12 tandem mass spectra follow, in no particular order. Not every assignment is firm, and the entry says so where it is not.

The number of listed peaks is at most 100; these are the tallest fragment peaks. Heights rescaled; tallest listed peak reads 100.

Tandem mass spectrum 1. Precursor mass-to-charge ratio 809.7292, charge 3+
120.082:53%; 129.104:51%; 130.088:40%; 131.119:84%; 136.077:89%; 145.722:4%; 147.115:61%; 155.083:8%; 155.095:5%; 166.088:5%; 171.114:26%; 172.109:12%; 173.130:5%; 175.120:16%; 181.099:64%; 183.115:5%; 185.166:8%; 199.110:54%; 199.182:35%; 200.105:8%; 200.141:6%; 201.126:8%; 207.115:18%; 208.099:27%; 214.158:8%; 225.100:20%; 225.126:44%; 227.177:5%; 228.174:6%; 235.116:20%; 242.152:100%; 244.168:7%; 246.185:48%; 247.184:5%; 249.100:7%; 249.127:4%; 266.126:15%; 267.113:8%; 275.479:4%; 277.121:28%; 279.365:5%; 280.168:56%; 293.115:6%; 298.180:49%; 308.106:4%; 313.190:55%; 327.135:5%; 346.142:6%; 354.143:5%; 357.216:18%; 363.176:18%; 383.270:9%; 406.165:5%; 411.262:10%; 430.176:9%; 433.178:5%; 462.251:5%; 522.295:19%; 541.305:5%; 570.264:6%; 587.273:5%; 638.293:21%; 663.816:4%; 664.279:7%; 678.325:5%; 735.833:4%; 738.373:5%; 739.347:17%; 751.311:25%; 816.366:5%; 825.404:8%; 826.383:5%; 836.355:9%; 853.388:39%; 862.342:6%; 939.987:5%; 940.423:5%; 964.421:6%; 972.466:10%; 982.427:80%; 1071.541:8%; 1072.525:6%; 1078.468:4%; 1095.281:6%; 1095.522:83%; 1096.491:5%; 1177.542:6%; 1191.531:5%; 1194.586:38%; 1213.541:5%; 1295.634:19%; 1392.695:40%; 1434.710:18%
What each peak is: none made
Call: no peptide assigned

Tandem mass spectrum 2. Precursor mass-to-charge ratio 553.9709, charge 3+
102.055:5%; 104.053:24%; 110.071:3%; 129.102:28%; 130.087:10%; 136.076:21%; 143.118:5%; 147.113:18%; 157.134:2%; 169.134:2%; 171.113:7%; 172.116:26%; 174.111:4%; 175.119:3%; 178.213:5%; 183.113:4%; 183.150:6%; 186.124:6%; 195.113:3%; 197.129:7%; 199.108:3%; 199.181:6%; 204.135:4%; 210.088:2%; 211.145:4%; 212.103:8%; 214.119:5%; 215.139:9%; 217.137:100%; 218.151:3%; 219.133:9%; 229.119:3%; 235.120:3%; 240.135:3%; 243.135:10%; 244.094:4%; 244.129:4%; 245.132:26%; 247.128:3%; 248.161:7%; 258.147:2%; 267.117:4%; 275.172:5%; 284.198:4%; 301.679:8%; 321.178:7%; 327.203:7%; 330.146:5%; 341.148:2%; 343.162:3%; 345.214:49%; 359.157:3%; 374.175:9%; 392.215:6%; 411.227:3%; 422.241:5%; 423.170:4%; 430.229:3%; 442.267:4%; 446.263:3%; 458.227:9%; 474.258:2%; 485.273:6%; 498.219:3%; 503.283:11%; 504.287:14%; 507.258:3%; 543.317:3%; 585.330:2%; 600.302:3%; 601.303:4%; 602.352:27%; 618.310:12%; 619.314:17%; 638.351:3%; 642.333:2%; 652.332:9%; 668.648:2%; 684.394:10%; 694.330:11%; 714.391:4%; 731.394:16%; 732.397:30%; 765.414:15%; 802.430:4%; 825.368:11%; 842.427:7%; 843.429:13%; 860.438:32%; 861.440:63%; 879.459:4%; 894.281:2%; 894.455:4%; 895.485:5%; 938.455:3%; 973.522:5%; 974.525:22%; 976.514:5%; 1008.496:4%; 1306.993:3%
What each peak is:
| m/z | ion |
|---|---|
| 147.113 | y1 |
| 248.161 | y2 |
| 345.214 | y3 |
| 446.263 | y4 |
| 503.283 | y5 |
| 618.310 | y6 |
| 731.394 | y7 |
| 860.438 | y8 |
| 973.522 | y9 |
| 214.119 | b3++ |
| 129.102 | y1-H2O |
| 130.087 | y1-NH3 |
| 327.203 | y3-H2O |
| 485.273 | y5-H2O |
| 600.302 | y6-H2O |
| 842.427 | y8-H2O |
| 243.135 | a2 |
| 374.175 | MLE internal |
| 102.055 | imm. E |
| 104.053 | imm. M |
| 504.287 | y5 isotope |
| 601.303 | y6-H2O isotope |
| 619.314 | y6 isotope |
| 732.397 | y7 isotope |
| 843.429 | y8-H2O isotope |
| 861.440 | y8 isotope |
| 974.525 | y9 isotope |
Call: [Acetyl]-IDRKMLELDGTPTK picked at isotope +1
Match confidence: 90%

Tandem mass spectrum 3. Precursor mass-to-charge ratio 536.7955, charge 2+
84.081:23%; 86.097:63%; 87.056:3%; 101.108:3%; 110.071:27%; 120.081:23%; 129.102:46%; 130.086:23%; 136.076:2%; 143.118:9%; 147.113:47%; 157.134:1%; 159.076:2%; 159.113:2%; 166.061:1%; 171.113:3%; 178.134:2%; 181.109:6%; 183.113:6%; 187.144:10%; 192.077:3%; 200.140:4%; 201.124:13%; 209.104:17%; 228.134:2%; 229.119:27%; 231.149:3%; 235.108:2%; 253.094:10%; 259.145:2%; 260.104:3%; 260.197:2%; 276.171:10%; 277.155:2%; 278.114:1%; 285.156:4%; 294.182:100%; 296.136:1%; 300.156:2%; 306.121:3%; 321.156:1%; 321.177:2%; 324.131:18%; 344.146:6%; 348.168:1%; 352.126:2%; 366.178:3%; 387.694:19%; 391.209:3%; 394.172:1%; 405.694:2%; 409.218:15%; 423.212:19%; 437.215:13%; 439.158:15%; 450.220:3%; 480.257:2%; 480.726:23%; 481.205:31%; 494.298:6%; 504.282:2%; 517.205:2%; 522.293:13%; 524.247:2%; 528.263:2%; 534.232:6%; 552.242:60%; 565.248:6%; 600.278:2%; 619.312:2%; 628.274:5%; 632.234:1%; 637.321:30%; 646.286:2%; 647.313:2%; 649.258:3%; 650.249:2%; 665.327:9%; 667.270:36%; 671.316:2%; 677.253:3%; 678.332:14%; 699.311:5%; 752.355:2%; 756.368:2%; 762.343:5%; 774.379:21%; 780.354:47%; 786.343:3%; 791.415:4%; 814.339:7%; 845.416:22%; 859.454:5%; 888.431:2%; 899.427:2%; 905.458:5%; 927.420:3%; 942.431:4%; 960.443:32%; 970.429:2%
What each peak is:
| m/z | ion |
|---|---|
| 147.113 | y1 |
| 294.182 | y2 |
| 522.293 | y4 |
| 129.102 | y1-H2O |
| 130.086 | y1-NH3 |
| 276.171 | y2-H2O |
| 277.155 | y2-NH3 |
| 504.282 | y4-H2O |
| 101.108 | a1 |
| 84.081 | imm. K-NH3 |
| 86.097 | imm. L/I |
| 120.081 | imm. F |
Call: KLT[Phospho]KIN[Deamidated]FK
Match confidence: 95%

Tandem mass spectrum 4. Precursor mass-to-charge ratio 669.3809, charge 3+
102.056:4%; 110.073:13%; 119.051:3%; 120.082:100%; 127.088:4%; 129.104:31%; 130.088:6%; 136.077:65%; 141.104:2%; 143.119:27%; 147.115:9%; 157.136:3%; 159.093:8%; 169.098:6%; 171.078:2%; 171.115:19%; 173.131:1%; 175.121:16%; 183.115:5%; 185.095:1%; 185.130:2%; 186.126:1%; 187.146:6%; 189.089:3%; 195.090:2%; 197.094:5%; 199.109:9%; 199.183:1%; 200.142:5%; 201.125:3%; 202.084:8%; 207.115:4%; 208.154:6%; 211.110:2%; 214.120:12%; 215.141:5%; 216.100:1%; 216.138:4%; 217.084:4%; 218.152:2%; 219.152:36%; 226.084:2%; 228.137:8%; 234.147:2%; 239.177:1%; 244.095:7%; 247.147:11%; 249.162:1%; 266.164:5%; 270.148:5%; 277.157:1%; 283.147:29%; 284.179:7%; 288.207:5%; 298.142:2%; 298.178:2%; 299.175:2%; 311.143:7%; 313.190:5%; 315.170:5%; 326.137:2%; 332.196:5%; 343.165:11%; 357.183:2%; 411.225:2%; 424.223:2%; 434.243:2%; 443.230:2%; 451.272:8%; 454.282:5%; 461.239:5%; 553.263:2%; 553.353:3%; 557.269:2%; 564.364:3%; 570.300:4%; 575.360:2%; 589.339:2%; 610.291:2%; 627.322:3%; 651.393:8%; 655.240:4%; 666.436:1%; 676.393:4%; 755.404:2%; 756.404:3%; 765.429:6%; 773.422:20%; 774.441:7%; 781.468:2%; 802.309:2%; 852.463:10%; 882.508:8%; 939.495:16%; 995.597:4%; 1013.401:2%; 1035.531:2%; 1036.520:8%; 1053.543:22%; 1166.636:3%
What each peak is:
| m/z | ion |
|---|---|
| 175.121 | y1 |
| 288.207 | y2 |
| 451.272 | y3 |
| 564.364 | y4 |
| 651.393 | y5 |
| 765.429 | y6 |
| 852.463 | y7 |
| 939.495 | y8 |
| 1053.543 | y9 |
| 1166.636 | y10 |
| 434.243 | y3-NH3 |
| 461.239 | y8-H2O++ |
| 1035.531 | y9-H2O |
| 1036.520 | y9-NH3 |
| 411.225 | b4-NH3 |
| 215.141 | a2 |
| 315.170 | EGK internal |
| 102.056 | imm. E |
| 136.077 | imm. Y |
Call: IEGKLKGLINSSNSIYLR picked at isotope +1
Match confidence: 85%

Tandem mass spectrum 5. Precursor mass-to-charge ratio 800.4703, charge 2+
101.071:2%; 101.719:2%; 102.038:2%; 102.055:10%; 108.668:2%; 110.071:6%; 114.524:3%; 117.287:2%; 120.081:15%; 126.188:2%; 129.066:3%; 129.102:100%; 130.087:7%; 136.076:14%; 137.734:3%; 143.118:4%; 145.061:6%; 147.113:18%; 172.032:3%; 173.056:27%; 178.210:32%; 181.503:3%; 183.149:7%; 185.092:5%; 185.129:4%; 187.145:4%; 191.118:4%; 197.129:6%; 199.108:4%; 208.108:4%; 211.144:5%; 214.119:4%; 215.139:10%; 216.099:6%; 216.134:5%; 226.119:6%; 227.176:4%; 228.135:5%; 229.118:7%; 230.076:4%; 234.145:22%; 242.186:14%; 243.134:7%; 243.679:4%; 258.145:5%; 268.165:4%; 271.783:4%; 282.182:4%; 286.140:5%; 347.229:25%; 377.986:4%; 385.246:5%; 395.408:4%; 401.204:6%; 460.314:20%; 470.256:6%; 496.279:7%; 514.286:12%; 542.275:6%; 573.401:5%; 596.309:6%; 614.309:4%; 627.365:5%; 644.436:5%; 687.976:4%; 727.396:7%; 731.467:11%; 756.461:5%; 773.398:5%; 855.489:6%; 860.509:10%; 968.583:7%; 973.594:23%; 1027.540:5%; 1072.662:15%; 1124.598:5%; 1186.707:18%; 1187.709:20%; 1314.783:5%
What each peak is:
| m/z | ion |
|---|---|
| 147.113 | y1 |
| 234.145 | y2 |
| 347.229 | y3 |
| 460.314 | y4 |
| 573.401 | y5 |
| 644.436 | y6 |
| 731.467 | y7 |
| 860.509 | y8 |
| 973.594 | y9 |
| 1072.662 | y10 |
| 1186.707 | y11 |
| 129.102 | y1-H2O |
| 130.087 | y1-NH3 |
| 216.134 | y2-H2O |
| 385.246 | a3 |
| 401.204 | LESA internal |
| 102.055 | imm. E |
| 1187.709 | y11 isotope |
Call: [Acetyl]-ELKNVLESALILSK picked at isotope +1
Match confidence: 80%
Next best: [Acetyl]-ELKN[Deamidated]VLESALILSK - 20%
Deamidation and a 13C precursor both add about 1 Da.

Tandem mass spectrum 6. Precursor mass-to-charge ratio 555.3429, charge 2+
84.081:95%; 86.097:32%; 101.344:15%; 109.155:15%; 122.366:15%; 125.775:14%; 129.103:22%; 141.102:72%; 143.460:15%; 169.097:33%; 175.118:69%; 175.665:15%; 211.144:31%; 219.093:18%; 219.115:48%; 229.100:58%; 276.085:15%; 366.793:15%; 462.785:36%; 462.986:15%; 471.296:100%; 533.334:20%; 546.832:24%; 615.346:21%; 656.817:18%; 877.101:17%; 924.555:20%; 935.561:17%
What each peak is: none made
Call: unassigned

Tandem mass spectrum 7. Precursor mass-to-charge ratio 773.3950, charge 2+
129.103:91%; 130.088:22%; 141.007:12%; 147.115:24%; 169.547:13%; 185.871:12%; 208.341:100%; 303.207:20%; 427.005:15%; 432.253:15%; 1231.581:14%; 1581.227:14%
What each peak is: none made
Call: unknown

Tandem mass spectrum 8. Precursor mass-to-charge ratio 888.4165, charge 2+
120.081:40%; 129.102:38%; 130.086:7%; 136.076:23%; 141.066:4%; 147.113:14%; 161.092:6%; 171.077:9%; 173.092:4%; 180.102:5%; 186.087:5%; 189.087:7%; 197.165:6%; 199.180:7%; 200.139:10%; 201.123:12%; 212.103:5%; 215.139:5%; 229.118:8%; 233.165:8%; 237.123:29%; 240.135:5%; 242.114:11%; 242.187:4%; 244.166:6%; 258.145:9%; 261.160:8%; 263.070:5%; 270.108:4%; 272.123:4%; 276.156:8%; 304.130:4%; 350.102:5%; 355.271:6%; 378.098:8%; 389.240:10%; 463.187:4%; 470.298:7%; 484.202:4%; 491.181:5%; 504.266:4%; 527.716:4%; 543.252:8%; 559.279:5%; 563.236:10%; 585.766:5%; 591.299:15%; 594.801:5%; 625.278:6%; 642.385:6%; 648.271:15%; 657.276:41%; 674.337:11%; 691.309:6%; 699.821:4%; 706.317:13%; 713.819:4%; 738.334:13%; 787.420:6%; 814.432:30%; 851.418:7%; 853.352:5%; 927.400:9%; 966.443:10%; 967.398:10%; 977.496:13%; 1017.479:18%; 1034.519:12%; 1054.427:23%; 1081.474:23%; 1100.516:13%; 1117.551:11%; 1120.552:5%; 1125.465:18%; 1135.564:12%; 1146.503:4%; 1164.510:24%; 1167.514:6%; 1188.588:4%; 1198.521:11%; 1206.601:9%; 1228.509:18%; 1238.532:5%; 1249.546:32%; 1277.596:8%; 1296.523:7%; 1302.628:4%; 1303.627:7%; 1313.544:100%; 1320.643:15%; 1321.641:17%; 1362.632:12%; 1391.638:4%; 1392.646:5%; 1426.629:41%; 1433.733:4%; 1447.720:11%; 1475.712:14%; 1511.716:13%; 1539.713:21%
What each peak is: none made
Call: none found

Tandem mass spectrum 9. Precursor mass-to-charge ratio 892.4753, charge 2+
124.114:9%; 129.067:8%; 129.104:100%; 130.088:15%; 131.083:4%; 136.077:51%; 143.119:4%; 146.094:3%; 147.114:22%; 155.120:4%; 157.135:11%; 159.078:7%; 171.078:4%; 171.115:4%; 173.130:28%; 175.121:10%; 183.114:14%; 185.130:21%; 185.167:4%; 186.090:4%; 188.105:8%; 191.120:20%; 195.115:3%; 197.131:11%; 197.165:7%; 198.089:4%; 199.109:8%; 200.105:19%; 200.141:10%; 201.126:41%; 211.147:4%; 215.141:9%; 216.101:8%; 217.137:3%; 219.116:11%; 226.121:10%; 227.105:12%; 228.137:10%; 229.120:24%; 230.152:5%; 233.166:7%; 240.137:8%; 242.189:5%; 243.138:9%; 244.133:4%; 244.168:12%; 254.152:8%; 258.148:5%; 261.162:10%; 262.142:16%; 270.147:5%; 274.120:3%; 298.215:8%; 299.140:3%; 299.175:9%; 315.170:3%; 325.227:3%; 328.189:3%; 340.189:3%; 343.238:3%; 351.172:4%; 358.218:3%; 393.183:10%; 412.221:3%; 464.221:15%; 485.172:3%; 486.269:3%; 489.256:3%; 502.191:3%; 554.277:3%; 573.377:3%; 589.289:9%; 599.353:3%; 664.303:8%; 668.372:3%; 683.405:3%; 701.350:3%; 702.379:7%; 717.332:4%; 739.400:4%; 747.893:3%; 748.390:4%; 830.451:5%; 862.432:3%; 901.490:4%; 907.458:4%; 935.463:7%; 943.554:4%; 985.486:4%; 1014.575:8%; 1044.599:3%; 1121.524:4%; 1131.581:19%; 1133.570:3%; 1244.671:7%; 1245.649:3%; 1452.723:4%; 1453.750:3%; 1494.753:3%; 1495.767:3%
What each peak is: none made
Call: unassigned

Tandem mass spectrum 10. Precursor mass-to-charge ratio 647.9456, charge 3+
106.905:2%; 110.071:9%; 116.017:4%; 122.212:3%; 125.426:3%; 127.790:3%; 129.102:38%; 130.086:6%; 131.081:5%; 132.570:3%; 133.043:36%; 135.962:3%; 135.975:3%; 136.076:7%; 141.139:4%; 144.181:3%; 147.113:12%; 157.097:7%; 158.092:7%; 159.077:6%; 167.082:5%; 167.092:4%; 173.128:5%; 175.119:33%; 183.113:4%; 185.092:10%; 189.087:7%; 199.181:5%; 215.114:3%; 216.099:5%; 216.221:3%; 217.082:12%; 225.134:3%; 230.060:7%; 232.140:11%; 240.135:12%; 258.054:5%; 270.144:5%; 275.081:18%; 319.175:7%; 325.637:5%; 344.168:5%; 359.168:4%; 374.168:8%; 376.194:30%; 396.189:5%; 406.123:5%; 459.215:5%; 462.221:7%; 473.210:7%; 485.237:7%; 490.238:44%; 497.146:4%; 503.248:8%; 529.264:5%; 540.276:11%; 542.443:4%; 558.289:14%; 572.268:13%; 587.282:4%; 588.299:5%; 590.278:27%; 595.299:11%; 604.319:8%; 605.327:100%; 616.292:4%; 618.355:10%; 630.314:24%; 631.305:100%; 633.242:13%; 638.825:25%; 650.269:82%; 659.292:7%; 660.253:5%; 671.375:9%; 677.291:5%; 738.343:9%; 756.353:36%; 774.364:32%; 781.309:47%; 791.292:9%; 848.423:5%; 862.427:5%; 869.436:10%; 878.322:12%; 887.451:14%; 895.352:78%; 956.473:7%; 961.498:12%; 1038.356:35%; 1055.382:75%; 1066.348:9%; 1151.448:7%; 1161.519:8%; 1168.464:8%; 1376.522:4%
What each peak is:
| m/z | ion |
|---|---|
| 175.119 | y1 |
| 232.140 | y2 |
| 319.175 | y3 |
| 376.194 | y4 |
| 490.238 | y5 |
| 650.269 | y6 |
| 325.637 | y6++ |
| 781.309 | y7 |
| 895.352 | y8 |
| 1055.382 | y9 |
| 1168.464 | y10 |
| 217.082 | b2 |
| 503.248 | b5 |
| 590.278 | b6 |
| 344.168 | b7++ |
| 774.364 | b8 |
| 887.451 | b9 |
| 1161.519 | b11 |
| 158.092 | y1-NH3 |
| 215.114 | y2-NH3 |
| 359.168 | y4-NH3 |
| 473.210 | y5-NH3 |
| 633.242 | y6-NH3 |
| 878.322 | y8-NH3 |
| 1038.356 | y9-NH3 |
| 1151.448 | y10-NH3 |
| 485.237 | b5-H2O |
| 572.268 | b6-H2O |
| 756.353 | b8-H2O |
| 869.436 | b9-H2O |
| 189.087 | a2 |
| 131.081 | GT-CO internal |
| 157.097 | SP-CO internal |
| 159.077 | GT internal |
| 167.082 | SP-H2O internal |
| 185.092 | SP internal |
| 275.081 | C[Carbamidomethyl]N internal |
| 406.123 | C[Carbamidomethyl]NM internal |
| 133.043 | imm. C(cam) |
Call: SEKGTSPSIC[Carbamidomethyl]NMC[Carbamidomethyl]NGSGR
Match confidence: 99%

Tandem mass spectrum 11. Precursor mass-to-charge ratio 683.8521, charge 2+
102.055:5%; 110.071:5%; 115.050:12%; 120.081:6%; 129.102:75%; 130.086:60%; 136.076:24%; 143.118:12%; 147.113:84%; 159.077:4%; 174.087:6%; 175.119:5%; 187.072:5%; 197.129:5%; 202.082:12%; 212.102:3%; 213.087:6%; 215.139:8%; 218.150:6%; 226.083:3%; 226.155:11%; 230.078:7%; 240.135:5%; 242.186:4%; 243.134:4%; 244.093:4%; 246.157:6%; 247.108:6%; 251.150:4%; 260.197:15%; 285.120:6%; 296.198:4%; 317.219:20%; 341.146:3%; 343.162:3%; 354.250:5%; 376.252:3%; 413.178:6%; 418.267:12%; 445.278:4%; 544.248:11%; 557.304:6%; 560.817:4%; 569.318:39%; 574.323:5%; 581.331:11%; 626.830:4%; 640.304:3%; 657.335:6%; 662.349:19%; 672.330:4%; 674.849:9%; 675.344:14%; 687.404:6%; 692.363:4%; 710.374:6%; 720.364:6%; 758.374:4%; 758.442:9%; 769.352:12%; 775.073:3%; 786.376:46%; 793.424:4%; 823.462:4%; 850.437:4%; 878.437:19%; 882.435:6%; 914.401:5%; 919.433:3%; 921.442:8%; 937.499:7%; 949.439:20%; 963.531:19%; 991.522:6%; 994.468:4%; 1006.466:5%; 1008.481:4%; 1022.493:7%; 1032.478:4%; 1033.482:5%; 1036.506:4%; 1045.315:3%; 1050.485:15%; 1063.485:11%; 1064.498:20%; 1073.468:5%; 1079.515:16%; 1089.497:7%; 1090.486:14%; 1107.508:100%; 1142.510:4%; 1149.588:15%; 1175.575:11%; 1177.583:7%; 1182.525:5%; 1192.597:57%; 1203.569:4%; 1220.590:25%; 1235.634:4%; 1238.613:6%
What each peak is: none made
Call: no confident match

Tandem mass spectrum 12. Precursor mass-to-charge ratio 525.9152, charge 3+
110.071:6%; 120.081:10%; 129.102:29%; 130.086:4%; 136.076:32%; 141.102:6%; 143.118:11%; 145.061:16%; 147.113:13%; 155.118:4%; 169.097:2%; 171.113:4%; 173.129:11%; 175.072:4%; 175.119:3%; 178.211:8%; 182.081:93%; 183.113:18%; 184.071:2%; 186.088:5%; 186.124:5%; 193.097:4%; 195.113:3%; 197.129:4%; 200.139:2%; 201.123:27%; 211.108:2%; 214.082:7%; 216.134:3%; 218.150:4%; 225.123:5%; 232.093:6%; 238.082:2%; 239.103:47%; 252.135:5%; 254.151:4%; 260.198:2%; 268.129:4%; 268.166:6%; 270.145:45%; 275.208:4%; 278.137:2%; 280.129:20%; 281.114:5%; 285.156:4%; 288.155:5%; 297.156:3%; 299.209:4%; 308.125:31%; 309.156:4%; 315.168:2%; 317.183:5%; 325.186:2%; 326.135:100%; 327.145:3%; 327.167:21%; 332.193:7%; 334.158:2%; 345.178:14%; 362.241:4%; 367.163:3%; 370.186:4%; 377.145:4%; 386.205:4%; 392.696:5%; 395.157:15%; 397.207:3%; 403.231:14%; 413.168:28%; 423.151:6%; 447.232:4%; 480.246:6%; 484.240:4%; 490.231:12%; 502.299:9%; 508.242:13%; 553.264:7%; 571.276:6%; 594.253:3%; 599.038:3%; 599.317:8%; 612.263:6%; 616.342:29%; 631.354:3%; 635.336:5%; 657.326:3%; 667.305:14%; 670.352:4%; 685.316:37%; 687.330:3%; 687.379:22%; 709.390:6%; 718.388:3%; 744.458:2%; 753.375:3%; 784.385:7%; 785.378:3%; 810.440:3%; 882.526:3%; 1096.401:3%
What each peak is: none made
Call: unassigned

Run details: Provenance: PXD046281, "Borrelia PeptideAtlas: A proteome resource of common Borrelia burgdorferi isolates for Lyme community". The sample was obtained from Borreliella burgdorferi.